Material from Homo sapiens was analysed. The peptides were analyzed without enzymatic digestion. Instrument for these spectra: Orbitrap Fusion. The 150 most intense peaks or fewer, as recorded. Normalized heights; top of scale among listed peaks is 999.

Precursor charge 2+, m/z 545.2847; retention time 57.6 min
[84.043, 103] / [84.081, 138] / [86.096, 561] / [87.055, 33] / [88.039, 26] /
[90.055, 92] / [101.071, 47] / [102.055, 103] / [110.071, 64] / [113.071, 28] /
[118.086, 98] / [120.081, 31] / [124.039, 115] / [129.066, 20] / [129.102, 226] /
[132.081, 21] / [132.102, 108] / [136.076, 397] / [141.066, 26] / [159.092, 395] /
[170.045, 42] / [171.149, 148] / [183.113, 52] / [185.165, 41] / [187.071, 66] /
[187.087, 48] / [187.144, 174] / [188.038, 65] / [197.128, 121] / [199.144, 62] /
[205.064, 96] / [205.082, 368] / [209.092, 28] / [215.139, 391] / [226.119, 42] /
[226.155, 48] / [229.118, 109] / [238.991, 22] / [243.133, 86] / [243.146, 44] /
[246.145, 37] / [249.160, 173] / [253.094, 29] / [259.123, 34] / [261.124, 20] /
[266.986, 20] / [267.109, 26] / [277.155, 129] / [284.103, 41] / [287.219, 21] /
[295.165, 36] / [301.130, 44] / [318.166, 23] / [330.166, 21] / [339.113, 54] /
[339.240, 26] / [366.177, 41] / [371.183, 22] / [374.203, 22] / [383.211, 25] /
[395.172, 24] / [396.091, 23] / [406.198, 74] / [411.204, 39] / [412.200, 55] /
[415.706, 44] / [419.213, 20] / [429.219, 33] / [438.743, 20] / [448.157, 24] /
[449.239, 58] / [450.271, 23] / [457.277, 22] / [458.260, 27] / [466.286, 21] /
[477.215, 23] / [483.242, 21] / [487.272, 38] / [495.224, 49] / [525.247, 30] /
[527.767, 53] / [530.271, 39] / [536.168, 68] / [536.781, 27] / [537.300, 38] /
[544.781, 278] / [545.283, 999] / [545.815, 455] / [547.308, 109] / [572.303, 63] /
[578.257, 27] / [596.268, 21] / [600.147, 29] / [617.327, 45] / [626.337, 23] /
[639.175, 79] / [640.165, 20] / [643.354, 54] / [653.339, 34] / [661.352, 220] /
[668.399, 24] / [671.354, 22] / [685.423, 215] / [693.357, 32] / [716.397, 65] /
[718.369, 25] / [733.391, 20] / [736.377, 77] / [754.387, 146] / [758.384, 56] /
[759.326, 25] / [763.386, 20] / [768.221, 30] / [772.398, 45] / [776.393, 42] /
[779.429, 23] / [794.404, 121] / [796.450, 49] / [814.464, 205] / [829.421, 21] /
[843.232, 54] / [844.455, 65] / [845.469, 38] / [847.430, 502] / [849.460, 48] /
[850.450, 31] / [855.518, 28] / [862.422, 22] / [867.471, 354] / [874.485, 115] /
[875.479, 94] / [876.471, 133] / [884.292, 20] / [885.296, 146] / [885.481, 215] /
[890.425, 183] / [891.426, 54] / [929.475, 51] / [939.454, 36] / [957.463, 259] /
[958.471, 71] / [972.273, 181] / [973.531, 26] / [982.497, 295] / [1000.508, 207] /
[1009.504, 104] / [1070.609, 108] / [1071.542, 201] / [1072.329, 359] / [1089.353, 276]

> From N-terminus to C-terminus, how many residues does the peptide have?
9 residues in total.

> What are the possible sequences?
{"ELWNKTIDA": "99%"}

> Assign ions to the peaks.
545.283 -> p^2 | 86.096 -> immonium L/I | 847.430 -> y7 | 159.092 -> immonium W | 215.139 -> a2 | 205.082 -> y2 | 867.471 -> b7-18 | 982.497 -> b8-18 | 661.352 -> y6 | 885.481 -> b7 | 1000.508 -> b8 | 754.387 -> b6-18 | 84.081 -> immonium K-17 | 547.308 -> y5 | 102.055 -> a1 | 84.043 -> immonium E-18 | 90.055 -> y1 | 243.133 -> b2 | 187.071 -> y2-18 | 643.354 -> a5 | 772.398 -> b6 | 415.706 -> y7-17^2 | 411.204 -> b3-18 | 530.271 -> WNKT internal | 653.339 -> b5-18 | 87.055 -> immonium N | 525.247 -> b4-18 | 458.260 -> KTID internal | 88.039 -> immonium D | 318.166 -> y3 | 457.277 -> NKTI internal | 671.354 -> b5 | 829.421 -> y7-18 | 330.166 -> TID internal | 419.213 -> y4
Probably co-isolated: YLEPKLTQV/2 at m/z 545.81, with 118.086 -> y1 | 246.145 -> y2 | 277.155 -> b2 | 406.198 -> b3 | 685.423 -> y6 | 814.464 -> y7 | 973.531 -> b8